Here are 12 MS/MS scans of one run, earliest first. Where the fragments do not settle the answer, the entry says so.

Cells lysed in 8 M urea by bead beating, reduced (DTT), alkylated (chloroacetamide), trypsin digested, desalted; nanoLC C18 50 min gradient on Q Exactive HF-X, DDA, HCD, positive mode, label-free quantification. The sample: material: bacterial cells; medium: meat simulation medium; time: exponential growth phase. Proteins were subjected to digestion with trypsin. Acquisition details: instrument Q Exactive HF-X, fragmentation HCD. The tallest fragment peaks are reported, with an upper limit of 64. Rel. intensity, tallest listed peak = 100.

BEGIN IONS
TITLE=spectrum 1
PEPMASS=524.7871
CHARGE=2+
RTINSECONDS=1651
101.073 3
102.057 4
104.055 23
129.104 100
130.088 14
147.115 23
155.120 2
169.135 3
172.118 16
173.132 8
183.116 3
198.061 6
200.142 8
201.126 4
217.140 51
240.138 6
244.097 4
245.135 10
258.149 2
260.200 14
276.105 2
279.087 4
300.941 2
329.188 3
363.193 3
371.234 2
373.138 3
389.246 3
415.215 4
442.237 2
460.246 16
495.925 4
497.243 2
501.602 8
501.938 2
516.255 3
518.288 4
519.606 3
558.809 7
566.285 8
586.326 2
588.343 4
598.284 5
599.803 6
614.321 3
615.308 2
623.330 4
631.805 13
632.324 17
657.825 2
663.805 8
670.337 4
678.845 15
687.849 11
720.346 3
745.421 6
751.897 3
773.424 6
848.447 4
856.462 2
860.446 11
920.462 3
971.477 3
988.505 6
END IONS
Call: SLDKIESEK, likely, 80%
Fragment assignments: y1 +K = 147.115, y3 +SE = 363.193, y7 = 848.447, b2 +SL = 201.126, y1-NH3 = 130.088, y2-H2O = 258.149, b2-H2O = 183.116, a2 = 173.132

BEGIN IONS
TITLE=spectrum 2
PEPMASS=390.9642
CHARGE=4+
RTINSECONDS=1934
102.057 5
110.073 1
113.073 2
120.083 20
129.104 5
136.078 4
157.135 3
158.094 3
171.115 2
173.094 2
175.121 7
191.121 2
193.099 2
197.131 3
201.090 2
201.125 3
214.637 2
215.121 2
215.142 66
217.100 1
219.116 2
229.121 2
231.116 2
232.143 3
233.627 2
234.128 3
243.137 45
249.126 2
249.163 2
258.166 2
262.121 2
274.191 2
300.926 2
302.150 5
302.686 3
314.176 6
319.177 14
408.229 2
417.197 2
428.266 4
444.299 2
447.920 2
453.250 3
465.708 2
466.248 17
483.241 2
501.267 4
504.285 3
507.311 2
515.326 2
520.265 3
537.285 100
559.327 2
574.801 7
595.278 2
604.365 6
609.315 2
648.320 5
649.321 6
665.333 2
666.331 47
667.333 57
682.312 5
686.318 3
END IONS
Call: VEAIFNSKPEDRR, very likely, 90%
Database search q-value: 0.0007
Fragment assignments: y1 +R = 175.121, y8(2+) = 501.267, y9(2+) +F = 574.801, b2 +VE = 229.121, y1-NH3 = 158.094, a2 = 201.125, immonium F = 120.083

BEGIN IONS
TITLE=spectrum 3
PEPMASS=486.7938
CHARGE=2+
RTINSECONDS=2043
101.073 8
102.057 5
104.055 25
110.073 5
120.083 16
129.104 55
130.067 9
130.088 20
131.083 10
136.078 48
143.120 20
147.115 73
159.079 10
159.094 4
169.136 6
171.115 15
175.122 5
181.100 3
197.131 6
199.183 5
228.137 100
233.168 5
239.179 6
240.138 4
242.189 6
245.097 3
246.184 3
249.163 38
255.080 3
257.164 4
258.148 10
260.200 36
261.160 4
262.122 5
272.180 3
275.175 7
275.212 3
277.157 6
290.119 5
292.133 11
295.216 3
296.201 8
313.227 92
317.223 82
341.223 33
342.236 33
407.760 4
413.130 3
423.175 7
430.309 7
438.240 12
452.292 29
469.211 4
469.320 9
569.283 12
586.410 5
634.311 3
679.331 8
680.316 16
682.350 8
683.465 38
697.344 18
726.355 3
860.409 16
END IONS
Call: TGMPVALKR, very likely, 90%
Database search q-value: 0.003
Fragment assignments: y1 +R = 175.122, y5 = 586.410, y6 +P = 683.465, y6(2+) = 342.236, y7(2+) +M = 407.760, b2 +TG = 159.079, b3 +M = 290.119, a2 = 131.083, a3 = 262.122, immonium M = 104.055

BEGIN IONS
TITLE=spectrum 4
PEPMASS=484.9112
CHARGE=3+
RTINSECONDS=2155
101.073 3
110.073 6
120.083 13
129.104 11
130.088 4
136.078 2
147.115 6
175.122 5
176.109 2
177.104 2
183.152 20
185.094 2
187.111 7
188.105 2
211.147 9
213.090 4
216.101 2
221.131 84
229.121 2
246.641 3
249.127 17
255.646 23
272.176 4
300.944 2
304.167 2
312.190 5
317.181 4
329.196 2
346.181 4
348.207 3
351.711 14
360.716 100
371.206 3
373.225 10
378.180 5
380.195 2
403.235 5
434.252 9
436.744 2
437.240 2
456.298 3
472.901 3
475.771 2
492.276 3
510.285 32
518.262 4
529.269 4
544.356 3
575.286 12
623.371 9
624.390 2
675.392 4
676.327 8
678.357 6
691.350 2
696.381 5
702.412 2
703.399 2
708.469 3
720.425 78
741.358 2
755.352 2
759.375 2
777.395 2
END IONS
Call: DGKVEFTTGDVER, very likely, 90%
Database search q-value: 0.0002
Fragment assignments: y1 +R = 175.122, y2 +E = 304.167, y3 +V = 403.235, y4 +D = 518.262, y5 +G = 575.286, b5 = 529.269, b6 +F = 676.327, b7 +T = 777.395, b7-H2O = 759.375, b7-H2O(2+) = 380.195, immonium F = 120.083
Another precursor seems to contribute: TFPIHTPR [z=2] - b2 = 249.127, y2 = 272.176, b3 = 346.181, y3 = 373.225, y4 = 510.285, y5 = 623.371, y6 = 720.425

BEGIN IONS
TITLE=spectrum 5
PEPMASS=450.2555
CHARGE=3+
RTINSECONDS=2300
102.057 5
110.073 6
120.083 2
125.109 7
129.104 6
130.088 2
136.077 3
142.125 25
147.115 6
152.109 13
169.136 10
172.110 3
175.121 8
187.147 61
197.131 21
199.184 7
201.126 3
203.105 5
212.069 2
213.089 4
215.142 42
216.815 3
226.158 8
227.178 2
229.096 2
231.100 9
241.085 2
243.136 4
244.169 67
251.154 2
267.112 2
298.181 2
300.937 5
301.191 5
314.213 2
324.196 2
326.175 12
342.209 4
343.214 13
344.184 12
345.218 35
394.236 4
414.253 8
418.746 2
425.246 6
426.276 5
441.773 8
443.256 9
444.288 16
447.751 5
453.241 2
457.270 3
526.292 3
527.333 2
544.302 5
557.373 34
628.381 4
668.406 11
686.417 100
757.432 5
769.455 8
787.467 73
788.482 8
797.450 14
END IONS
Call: NNILHETIAPAR, very likely, 90%
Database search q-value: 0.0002
Fragment assignments: y1 +R = 175.121, y3 +PA = 343.214, y3(2+) = 172.110, y4 +A = 414.253, y5 +I = 527.333, y6 +T = 628.381, y7 +E = 757.432, y8(2+) +H = 447.751, b2 +NN = 229.096, b2-NH3 = 212.069, immonium E = 102.057, immonium H = 110.073

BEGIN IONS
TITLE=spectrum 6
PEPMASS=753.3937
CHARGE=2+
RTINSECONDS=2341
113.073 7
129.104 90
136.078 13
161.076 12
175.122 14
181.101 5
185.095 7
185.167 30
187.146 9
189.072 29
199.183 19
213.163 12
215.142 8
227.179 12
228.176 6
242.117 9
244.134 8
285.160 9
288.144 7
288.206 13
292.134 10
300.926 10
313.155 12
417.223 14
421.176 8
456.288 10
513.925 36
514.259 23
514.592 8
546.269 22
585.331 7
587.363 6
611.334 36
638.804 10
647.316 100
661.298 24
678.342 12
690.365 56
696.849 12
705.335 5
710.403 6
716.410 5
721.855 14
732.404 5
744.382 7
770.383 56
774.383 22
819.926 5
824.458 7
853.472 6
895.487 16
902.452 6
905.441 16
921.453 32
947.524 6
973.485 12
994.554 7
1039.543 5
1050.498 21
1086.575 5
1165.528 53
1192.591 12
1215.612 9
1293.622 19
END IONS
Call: LVKDEFLDEGNAR, near certain, 99%
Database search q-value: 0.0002
Fragment assignments: y1 +R = 175.122, y4 +GNA = 417.223, y5 +E = 546.269, y6 +D = 661.298, y7 +L = 774.383, y8 +F = 921.453, y9 +E = 1050.498, y10 +D = 1165.528, y11 +K = 1293.622, y11(2+) = 647.316, y12(2+) +V = 696.849, b2 +LV = 213.163, b4 +KD = 456.288, b5 +E = 585.331, b6 +F = 732.404, y11-NH3(2+) = 638.804, a2 = 185.167, precursor-H2O(2+) = 744.382

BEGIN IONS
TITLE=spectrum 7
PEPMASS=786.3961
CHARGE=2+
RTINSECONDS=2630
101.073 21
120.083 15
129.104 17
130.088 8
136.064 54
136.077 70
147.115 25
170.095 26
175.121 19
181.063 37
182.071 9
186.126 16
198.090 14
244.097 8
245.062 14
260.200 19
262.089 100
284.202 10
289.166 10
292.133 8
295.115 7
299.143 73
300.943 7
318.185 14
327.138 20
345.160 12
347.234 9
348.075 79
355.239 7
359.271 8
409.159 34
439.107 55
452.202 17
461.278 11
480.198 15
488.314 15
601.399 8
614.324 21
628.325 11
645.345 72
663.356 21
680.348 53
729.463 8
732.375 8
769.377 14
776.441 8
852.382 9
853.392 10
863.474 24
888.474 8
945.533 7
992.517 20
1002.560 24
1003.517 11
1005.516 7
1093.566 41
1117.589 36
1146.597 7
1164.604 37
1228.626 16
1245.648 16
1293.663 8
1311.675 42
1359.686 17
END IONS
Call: YYQDGSEQIEVLK, near certain, 99%
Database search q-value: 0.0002
Fragment assignments: y1 +K = 147.115, y2 +L = 260.200, y3 +V = 359.271, y4 +E = 488.314, y5 +I = 601.399, y6 +Q = 729.463, y8 +SE = 945.533, y9 +G = 1002.560, y10 +D = 1117.589, y11 +Q = 1245.648, b2 +YY = 327.138, y1-H2O = 129.104, y1-NH3 = 130.088, y11-NH3 = 1228.626, y11-H2O(2+) = 614.324, a2 = 299.143, immonium Q = 101.073, immonium Y = 136.077

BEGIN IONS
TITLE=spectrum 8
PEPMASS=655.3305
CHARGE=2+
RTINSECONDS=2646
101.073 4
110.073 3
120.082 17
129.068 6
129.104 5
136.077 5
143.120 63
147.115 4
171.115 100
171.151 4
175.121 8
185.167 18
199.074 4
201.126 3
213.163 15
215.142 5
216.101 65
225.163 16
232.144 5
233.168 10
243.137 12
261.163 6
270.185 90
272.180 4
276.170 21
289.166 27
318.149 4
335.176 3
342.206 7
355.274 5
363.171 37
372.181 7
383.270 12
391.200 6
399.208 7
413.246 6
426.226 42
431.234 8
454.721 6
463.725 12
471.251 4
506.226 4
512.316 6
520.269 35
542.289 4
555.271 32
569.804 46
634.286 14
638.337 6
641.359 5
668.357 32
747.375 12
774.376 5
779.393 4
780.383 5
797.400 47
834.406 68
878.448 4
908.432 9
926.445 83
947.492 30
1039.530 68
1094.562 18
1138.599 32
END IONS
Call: TNFISIQDDTR, near certain, 99%
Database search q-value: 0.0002
Fragment assignments: y1 +R = 175.121, y2 +T = 276.170, y3 +D = 391.200, y4 +D = 506.226, y5 +Q = 634.286, y6 +I = 747.375, y7 +S = 834.406, y8 +I = 947.492, y9 +F = 1094.562, b2 +TN = 216.101, b3 +F = 363.171, b2-NH3 = 199.074, a3 = 335.176, immonium Q = 101.073, immonium F = 120.082
Another precursor seems to contribute: AVVLEELEHGGR [z=2] - b2 = 171.115, y2 = 232.144, b3 = 270.185, y3 = 289.166, b4 = 383.270, y4 = 426.226, b5 = 512.316, y5 = 555.271, b6 = 641.359, y6 = 668.357, y7 = 797.400, y8 = 926.445, y9 = 1039.530, y10 = 1138.599

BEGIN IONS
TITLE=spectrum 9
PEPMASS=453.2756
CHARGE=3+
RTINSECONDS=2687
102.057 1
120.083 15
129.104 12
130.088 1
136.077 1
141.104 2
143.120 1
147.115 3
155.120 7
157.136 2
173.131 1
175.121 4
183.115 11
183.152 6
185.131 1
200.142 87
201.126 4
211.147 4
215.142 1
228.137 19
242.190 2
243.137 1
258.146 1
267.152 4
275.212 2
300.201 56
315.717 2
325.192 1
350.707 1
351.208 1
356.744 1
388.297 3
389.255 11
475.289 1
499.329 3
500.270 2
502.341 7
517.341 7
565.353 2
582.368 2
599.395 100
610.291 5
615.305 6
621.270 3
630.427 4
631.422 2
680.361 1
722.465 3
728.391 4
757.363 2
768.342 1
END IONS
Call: DLKEEIIELKK, very likely, 90%
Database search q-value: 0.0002
Fragment assignments: y1 +K = 147.115, y2 +K = 275.212, y3 +L = 388.297, y4 +E = 517.341, y5 +I = 630.427, y5(2+) = 315.717, y9(2+) = 565.353, b5 = 615.305, b6 +I = 728.391, y1-H2O = 129.104, y1-NH3 = 130.088, y4-H2O = 499.329, a2 = 201.126, immonium E = 102.057

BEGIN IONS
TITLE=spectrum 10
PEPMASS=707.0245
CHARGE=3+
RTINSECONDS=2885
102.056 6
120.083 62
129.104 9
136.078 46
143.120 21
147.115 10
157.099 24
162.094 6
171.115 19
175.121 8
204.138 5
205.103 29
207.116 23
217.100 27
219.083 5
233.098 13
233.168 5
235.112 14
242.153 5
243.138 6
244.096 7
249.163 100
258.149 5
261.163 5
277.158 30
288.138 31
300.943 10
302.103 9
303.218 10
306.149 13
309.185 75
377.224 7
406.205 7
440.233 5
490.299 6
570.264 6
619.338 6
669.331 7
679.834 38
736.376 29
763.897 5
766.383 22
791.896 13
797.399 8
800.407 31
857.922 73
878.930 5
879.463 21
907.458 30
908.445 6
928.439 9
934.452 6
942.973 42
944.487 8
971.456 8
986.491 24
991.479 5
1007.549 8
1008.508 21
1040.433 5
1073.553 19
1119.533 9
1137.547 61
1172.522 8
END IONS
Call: FSAVDQLGENTTTYFNRR, very likely, 90%
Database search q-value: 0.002
Fragment assignments: y1 +R = 175.121, y11(2+) = 679.834, y12(2+) +L = 736.376, y13(2+) +Q = 800.407, y14(2+) +D = 857.922, y15(2+) +V = 907.458, y16(2+) +A = 942.973, y17(2+) +S = 986.491, b2 +FS = 235.112, b3 +A = 306.149, y13-NH3(2+) = 791.896, b2-H2O = 217.100, b3-H2O = 288.138, a2 = 207.116, internal AV-CO = 143.120, internal AV = 171.115, internal QL = 242.153, internal DQ = 244.096, internal SAV = 258.149, immonium E = 102.056, immonium F = 120.083, immonium Y = 136.078
Another precursor seems to contribute: YIEELM[Oxidation]ETLEK [z=2] - y1 = 147.115, b2 = 277.158, b3 = 406.205, y5 = 619.338, y7 = 879.463, y8 = 1008.508, y9 = 1137.547

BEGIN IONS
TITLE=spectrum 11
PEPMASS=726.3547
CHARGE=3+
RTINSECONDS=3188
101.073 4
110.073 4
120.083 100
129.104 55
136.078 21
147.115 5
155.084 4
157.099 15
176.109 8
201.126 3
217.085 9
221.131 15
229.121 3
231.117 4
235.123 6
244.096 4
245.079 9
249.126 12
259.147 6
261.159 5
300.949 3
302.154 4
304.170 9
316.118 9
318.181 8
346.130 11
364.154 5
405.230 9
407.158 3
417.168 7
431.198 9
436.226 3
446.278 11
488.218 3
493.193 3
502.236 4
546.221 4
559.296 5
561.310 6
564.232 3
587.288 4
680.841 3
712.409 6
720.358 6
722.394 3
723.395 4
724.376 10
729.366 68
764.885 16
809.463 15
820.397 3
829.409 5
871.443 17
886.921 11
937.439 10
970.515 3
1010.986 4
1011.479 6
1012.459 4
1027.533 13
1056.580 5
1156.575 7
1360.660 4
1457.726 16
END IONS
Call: GVFTDEAPGFEGVFYDKGNK, near certain, 99%
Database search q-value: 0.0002
Fragment assignments: y1 +K = 147.115, y2 +N = 261.159, y3 +G = 318.181, y4 +K = 446.278, y5 +D = 561.310, y6 +Y = 724.376, y7 +F = 871.443, y7(2+) = 436.226, y8 +V = 970.515, y9 +G = 1027.533, y10 +E = 1156.575, y12 +GF = 1360.660, y12(2+) = 680.841, y13 +P = 1457.726, y13(2+) = 729.366, y14(2+) +A = 764.885, y15(2+) +E = 829.409, y16(2+) +D = 886.921, y17(2+) +T = 937.439, y18(2+) +F = 1010.986, b2 +GV = 157.099, b3 +F = 304.170, y13-H2O(2+) = 720.358, y15-H2O(2+) = 820.397, b5-H2O = 502.236, a2 = 129.104, internal PG = 155.084, internal TD = 217.085, internal FT-CO = 221.131, internal FT-H2O = 231.117, internal DE = 245.079, internal FT = 249.126, internal PGF = 302.154, internal DEA = 316.118, internal TDE = 346.130, internal FTD = 364.154, internal TDEA = 417.168, internal PGFE = 431.198, internal PGFEG = 488.218, internal PGFEGV = 587.288, immonium F = 120.083, immonium Y = 136.078, y18(2+) iso1 = 1011.479

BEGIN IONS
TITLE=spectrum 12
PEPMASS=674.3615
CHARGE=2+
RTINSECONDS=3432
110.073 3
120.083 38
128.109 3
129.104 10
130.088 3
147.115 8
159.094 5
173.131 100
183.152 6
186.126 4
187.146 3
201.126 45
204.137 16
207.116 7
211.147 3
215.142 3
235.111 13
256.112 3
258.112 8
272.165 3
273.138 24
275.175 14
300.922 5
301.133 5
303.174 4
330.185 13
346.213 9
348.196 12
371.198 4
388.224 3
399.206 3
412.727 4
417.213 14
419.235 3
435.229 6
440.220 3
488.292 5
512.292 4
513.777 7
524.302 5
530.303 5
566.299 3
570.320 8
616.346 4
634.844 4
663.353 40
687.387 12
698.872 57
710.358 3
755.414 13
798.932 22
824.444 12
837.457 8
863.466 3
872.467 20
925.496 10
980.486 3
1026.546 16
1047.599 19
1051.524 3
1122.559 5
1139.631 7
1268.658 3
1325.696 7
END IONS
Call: NWPISALSFGQK, very likely, 90%
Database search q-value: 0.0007
Fragment assignments: y1 +K = 147.115, y2 +Q = 275.175, y5 +SFG = 566.299, y8 +SAL = 837.457, y8(2+) = 419.235, y10 +PI = 1047.599, y10(2+) = 524.302, b2 +NW = 301.133, y1-H2O = 129.104, y1-NH3 = 130.088, a2 = 273.138, immonium F = 120.083, immonium W = 159.094